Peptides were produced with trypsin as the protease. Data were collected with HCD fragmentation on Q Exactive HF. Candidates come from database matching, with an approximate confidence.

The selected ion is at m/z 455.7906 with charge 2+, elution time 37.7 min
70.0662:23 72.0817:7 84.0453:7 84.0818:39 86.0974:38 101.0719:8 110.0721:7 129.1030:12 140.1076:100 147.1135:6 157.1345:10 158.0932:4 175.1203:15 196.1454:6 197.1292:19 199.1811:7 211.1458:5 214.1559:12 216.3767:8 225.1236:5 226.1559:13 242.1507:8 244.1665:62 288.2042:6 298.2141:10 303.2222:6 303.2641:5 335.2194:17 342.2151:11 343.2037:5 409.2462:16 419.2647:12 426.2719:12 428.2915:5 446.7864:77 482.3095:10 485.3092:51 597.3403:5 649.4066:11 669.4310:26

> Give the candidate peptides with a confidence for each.
QLK[+56.0262]GK[+56.0262]PK, probability 90%

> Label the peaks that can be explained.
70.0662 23 immonium P
72.0817 7 ?
84.0453 7 immonium Q-NH3
84.0818 39 immonium K-NH3
86.0974 38 immonium L/I
101.0719 8 a1
110.0721 7 ?
129.1030 12 y1-H2O
140.1076 100 ?
147.1135 6 y1
157.1345 10 ?
158.0932 4 ?
175.1203 15 ?
196.1454 6 ?
197.1292 19 ?
199.1811 7 ?
211.1458 5 ?
214.1559 12 a2
216.3767 8 ?
225.1236 5 b2-NH3
226.1559 13 y2-H2O
242.1507 8 b2
244.1665 62 y2
288.2042 6 ?
298.2141 10 internal LK[+56.0262]
303.2222 6 ?
303.2641 5 ?
335.2194 17 y5++
342.2151 11 ?
343.2037 5 ?
409.2462 16 b3-NH3
419.2647 12 ?
426.2719 12 b3
428.2915 5 y3
446.7864 77 precursor-H2O++
482.3095 10 ?
485.3092 51 y4
597.3403 5 ?
649.4066 11 b5-H2O
669.4310 26 y5

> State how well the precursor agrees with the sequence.
Calc. m/z 455.7897, error +2.1 ppm.